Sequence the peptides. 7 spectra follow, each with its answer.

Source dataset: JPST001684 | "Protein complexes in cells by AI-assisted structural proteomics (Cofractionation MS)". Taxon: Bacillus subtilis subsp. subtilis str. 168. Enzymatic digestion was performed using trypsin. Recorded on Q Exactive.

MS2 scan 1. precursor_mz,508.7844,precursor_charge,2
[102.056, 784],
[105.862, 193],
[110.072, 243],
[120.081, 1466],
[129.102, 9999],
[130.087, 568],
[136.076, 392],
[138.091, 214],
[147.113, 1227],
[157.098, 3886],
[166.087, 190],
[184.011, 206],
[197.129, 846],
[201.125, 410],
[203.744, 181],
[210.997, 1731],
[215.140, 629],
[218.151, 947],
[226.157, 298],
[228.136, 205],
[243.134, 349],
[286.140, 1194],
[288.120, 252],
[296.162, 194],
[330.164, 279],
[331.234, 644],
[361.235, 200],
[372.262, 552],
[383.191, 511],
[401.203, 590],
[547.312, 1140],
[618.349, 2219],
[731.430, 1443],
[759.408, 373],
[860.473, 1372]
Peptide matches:
1. GVELASELAK	0.99
Modifications: none
Chemical formula: C44H77N11O16
Calculated monoisotopic mass: 1015.5550 Da
Share of listed intensity explained: 78%
Backbone bonds with an ion: 7 of 9
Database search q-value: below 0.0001
Species: Bacillus subtilis
Peak assignments:
| m/z | ion |
|---|---|
| 129.102 | a2 |
| 157.098 | b2 |
| 618.349 | y6 |
| 731.430 | y7 |
| 860.473 | y8 |
| 147.113 | y1 |
| 286.140 | b3 |
| 547.312 | y5 |
| 218.151 | y2 |
| 102.056 | imm(E) |
| 331.234 | y3 |
| 215.140 | internal-EL-CO |
| 401.203 | internal-ELAS |
| 130.087 | y1-NH3 |
| 201.125 | y2-NH3 |
| 243.134 | internal-EL |
| 330.164 | internal-SEL |
| 288.120 | internal-ASE |

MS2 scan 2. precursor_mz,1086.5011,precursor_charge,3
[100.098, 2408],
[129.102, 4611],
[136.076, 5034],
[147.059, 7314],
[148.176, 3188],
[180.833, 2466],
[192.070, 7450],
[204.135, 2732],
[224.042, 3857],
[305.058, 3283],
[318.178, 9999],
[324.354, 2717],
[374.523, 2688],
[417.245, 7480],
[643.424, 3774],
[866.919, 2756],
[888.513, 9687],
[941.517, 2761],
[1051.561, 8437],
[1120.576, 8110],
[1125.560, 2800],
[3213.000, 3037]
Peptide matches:
1. VIVNHWEEIC[+71.0371]EDDSC[+71.0371]YEYGTSIIVNGK	0.90
Species: Bacillus subtilis
Peak assignments:
| m/z | ion |
|---|---|
| 318.178 | y3 |
| 888.513 | y9 |
| 1051.561 | y10 |
| 1120.576 | b9 |
| 417.245 | y4 |
| 136.076 | imm(Y) |
| 129.102 | y1-H2O |
| 643.424 | y6 |
| 204.135 | y2 |

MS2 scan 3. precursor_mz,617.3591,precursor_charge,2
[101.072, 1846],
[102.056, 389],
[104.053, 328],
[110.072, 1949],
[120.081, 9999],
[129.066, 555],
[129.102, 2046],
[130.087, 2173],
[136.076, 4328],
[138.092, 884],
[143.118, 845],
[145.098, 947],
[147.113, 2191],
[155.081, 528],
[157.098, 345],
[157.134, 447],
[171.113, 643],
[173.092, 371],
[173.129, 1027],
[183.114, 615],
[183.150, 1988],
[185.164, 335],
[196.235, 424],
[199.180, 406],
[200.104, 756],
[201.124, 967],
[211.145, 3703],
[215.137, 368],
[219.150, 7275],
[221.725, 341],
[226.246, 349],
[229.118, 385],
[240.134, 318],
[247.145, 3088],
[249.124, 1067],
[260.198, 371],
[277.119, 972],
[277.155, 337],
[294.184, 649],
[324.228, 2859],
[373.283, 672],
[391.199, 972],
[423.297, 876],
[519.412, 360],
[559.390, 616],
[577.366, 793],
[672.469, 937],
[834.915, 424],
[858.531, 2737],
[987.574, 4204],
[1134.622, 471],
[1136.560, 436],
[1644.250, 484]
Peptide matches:
1. VFEGELSVLIK	0.99
Modifications: none
Chemical formula: C58H96N12O17
Calculated monoisotopic mass: 1232.7016 Da
Share of listed intensity explained: 55%
Backbone bonds with an ion: 6 of 10
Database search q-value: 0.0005
Species: Bacillus subtilis
Peak assignments:
| m/z | ion |
|---|---|
| 120.081 | imm(F) |
| 219.150 | a2 |
| 987.574 | y9 |
| 247.145 | b2 |
| 858.531 | y8 |
| 147.113 | y1 |
| 130.087 | y1-NH3 |
| 129.102 | y1-H2O |
| 249.124 | internal-FE-CO |
| 173.129 | internal-LS-CO |
| 277.119 | internal-FE |
| 201.124 | internal-LS |
| 672.469 | y6 |
| 373.283 | y3 |
| 183.114 | internal-LS-H2O |
| 102.056 | imm(E) |
| 260.198 | y2 |

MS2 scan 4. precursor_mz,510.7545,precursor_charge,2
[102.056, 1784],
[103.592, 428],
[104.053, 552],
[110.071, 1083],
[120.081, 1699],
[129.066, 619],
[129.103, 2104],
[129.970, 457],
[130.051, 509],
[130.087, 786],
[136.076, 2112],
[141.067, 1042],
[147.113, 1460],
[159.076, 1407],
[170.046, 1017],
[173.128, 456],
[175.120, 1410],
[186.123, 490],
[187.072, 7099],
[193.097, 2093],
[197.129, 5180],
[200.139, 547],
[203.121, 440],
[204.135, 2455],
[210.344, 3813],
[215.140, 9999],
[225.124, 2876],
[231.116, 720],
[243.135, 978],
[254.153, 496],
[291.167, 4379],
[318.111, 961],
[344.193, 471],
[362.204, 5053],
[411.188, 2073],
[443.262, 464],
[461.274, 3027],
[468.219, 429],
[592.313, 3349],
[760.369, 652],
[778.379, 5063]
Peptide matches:
1. ELGEMVASGK	0.99
Modifications: none
Chemical formula: C42H73N11O16S
Calculated monoisotopic mass: 1019.4957 Da
Share of listed intensity explained: 73%
Backbone bonds with an ion: 7 of 9
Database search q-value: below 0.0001
Species: Bacillus subtilis
Peak assignments:
| m/z | ion |
|---|---|
| 215.140 | a2 |
| 187.072 | internal-GE |
| 778.379 | y8 |
| 362.204 | y4 |
| 291.167 | y3 |
| 592.313 | y6 |
| 461.274 | y5 |
| 225.124 | b2-H2O |
| 204.135 | y2 |
| 129.103 | y1-H2O |
| 411.188 | b4-H2O |
| 102.056 | a1 |
| 147.113 | y1 |
| 159.076 | internal-AS |
| 141.067 | internal-AS-H2O |
| 243.135 | b2 |
| 318.111 | internal-GEM |
| 130.087 | y1-NH3 |
| 231.116 | internal-MV |
| 760.369 | y8-H2O |
| 104.053 | imm(M) |
| 186.123 | y2-H2O |
| 344.193 | y4-H2O |
| 443.262 | y5-H2O |
| 203.121 | internal-MV-CO |

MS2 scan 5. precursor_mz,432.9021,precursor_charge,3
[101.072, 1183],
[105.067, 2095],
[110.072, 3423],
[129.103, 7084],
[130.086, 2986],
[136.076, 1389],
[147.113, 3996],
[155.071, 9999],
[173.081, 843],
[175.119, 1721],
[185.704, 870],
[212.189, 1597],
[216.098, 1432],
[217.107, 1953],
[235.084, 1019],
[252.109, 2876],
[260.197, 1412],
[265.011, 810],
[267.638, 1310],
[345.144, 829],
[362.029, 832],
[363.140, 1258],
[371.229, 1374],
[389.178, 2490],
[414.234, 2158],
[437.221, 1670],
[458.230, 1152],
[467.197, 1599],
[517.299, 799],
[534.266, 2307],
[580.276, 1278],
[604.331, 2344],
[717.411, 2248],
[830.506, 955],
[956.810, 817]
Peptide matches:
1. SQNHILSEQLK	0.99
Modifications: none
Chemical formula: C55H93N17O19
Calculated monoisotopic mass: 1295.6834 Da
Share of listed intensity explained: 43%
Backbone bonds with an ion: 7 of 10
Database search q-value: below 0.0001
Species: Bacillus subtilis
Peak assignments:
| m/z | ion |
|---|---|
| 129.103 | y1-H2O |
| 147.113 | y1 |
| 110.072 | imm(H) |
| 130.086 | y1-NH3 |
| 604.331 | y5 |
| 717.411 | y6 |
| 467.197 | b4 |
| 216.098 | b2 |
| 260.197 | y2 |
| 371.229 | y3-NH3 |
| 101.072 | imm(Q) |
| 830.506 | y7 |
| 517.299 | y4 |

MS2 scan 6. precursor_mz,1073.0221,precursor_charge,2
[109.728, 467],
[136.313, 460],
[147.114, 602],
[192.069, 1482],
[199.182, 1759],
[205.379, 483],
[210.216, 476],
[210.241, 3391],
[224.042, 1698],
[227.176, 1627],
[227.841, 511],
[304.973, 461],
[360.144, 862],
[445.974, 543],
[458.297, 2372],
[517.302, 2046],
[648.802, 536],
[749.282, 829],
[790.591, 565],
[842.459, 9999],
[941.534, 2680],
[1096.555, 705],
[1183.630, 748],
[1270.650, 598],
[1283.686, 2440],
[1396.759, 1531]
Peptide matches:
1. TEEM[Oxidation]NQIDVQVPEVGDVVK	0.90
Modifications: oxidation on M4
Chemical formula: C90H149N23O35S
Calculated monoisotopic mass: 2144.0307 Da
Share of listed intensity explained: 53%
Backbone bonds with an ion: 7 of 18
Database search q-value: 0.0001
Species: Bacillus subtilis
Peak assignments:
| m/z | ion |
|---|---|
| 842.459 | y8 |
| 941.534 | y9 |
| 1283.686 | y12 |
| 517.302 | y5 |
| 1396.759 | y13 |
| 360.144 | b3 |
| 749.282 | b6 |
| 147.114 | y1 |

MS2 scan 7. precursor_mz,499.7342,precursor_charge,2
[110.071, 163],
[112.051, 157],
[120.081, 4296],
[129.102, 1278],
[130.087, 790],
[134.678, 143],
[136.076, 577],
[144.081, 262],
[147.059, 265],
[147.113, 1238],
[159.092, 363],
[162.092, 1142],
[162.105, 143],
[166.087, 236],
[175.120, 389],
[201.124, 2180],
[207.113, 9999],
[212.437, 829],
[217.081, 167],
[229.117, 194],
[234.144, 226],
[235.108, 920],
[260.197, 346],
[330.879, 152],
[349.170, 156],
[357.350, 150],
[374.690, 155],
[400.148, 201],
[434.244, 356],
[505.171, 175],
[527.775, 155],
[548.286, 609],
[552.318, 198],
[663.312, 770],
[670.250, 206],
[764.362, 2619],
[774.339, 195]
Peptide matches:
1. SFTDNC[+71.0371]LK	0.90
Species: Bacillus subtilis
Peak assignments:
| m/z | ion |
|---|---|
| 207.113 | a2 |
| 120.081 | imm(F) |
| 764.362 | y6 |
| 129.102 | y1-H2O |
| 147.113 | y1 |
| 235.108 | b2 |
| 130.087 | y1-NH3 |
| 663.312 | y5 |
| 548.286 | y4 |
| 434.244 | y3 |
| 260.197 | y2 |
| 505.171 | internal-TDNC[+71.0371] |
| 217.081 | internal-TD |